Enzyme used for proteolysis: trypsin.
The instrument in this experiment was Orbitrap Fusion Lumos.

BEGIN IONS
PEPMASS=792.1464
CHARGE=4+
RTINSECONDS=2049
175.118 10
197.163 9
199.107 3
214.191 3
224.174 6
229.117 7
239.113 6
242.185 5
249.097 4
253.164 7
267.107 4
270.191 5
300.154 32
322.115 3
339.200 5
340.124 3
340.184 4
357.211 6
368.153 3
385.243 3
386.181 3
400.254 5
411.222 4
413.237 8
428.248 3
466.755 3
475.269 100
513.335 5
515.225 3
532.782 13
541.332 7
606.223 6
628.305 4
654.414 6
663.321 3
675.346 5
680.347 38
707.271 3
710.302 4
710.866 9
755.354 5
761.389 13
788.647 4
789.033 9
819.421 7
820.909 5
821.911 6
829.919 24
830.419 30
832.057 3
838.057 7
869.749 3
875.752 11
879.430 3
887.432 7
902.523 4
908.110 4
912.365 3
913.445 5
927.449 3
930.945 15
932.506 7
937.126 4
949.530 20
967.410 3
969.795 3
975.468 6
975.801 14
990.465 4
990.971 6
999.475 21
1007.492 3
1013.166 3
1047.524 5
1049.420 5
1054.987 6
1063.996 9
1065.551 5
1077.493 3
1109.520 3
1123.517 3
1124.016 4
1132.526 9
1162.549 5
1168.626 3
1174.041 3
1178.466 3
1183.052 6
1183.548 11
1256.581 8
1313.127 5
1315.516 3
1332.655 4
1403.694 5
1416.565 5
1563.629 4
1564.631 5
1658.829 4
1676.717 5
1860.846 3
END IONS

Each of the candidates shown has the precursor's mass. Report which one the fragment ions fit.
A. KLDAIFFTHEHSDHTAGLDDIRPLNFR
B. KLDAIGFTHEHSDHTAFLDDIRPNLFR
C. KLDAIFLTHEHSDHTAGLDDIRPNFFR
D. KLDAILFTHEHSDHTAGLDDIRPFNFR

(D)
The matched b and y ions number 11 for A, 11 for B, 30 for C and 33 for D.

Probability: 0.99
Interpreted peaks:
y1	175.118
a2	214.191
b2-H2O	224.174
internal LD	229.117
internal TH	239.113
b2	242.185
internal HE-H2O	249.097
internal HE	267.107
internal IR	270.191
internal LDA	300.154
internal HSD-H2O	322.115
b3-H2O	339.200
internal HSD	340.124
b3-NH3	340.184
b3	357.211
internal THE	368.153
internal FTH	386.181
a4	400.254
b4-NH3	411.222
internal LDAI	413.237
b4	428.248
y7-NH3^2+	466.755
y7^2+	475.269
a5	513.335
internal FTHE	515.225
y8^2+	532.782
b5	541.332
b6	654.414
y5-NH3	663.321
y11^2+	675.346
y5	680.347
y12^2+	710.866
y19^3+	755.354
y13^2+	761.389
y20^3+	789.033
y6-NH3	819.421
y14-H2O^2+	820.909
y14^2+	829.919
y14^2+ isotope	830.419
y21^3+	838.057
y22^3+	875.752
y15^2+	887.432
b8	902.523
y23^3+	913.445
y16^2+	930.945
y7-NH3	932.506
y24^3+	937.126
y7	949.530
y25^3+	975.468
y25^3+ isotope	975.801
y17-H2O^2+	990.465
y17-NH3^2+	990.971
y17^2+	999.475
y26^3+	1013.166
y8-NH3	1047.524
y18-H2O^2+	1054.987
y18^2+	1063.996
y19-H2O^2+	1123.517
y19-NH3^2+	1124.016
y19^2+	1132.526
y9-NH3	1162.549
b10	1168.626
y20-H2O^2+	1174.041
y20^2+	1183.052
y20^2+ isotope	1183.548
y21^2+	1256.581
y22^2+	1313.127
y11-NH3	1332.655
y12-NH3	1403.694
y14	1658.829